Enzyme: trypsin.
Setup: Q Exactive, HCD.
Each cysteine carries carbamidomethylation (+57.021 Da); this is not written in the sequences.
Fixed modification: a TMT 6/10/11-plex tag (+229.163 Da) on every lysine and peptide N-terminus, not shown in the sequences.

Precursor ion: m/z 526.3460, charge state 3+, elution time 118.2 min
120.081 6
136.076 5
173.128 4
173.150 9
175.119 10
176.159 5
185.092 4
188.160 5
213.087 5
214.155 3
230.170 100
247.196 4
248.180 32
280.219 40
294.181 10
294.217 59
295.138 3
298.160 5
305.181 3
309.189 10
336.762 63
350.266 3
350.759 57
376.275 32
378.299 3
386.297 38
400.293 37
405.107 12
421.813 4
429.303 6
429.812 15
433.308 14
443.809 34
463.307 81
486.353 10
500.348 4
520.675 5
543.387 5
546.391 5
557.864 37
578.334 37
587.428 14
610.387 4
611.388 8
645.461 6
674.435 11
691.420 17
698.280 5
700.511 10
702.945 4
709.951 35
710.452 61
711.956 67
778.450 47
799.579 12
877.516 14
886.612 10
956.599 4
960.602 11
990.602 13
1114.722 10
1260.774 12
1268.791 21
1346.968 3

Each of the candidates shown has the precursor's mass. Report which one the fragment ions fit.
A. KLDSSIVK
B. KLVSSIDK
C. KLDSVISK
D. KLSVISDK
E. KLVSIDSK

Selected: E, KLVSIDSK. Matched b and y ions per candidate: 7 for A, 13 for B, 10 for C, 12 for D and 18 for E.

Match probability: 0.99
Explained peaks:
230.170 whole tag
294.217 b1++
350.759 b2++
376.275 y1
400.293 b3++
443.809 b4++
463.307 y2
500.348 b5++
520.675 precursor-NH3+++
557.864 b6++
578.334 y3
587.428 b1
691.420 y4
700.511 b2
778.450 y5
799.579 b3
877.516 y6
886.612 b4
990.602 y7
1114.722 b6